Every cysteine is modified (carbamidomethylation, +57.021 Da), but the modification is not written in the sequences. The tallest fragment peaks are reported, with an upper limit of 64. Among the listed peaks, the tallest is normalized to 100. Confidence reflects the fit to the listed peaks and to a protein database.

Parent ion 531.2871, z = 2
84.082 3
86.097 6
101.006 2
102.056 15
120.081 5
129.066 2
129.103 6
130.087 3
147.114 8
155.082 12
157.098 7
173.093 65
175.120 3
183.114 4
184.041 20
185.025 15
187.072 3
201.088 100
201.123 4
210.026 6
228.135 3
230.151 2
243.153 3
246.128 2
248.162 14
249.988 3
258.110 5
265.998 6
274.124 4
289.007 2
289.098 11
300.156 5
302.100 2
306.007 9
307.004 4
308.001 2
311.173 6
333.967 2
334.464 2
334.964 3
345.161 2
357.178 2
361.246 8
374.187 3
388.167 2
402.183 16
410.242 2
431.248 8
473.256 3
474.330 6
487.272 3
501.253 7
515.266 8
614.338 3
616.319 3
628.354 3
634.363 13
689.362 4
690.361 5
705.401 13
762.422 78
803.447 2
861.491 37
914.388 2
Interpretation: AEVGACLITK [99%]
Modified residues: only the fixed ones
Elemental formula: C45H80N12O15S
Calculated mass: 1060.5587 Da
Mass error: +0.9 ppm
Intensity explained: 72%
Cleavages seen: 8 of 9
Peak labels: b2 at 201.088; y7 at 762.422; a2 at 173.093; y8 at 861.491; GACL internal at 402.183; imm(E) at 102.056; y2 at 248.162; y6 at 705.401; y5 at 634.363; GAC internal at 289.098; y3 at 361.246; y8^2+ at 431.248; y1 at 147.114; VG internal at 157.098; y1-18 at 129.103; imm(L/I) at 86.097; y4 at 474.330; b3 at 300.156; CL internal at 274.124; y1-17 at 130.087; VGA internal at 228.135; imm(K-17) at 84.082; VGAC internal at 388.167; b4 at 357.178; GA internal at 129.066; ACL internal at 345.161; CL-28 internal at 246.128; y2-18 at 230.151

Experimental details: Digestion: trypsin. Data were collected on Q Exactive.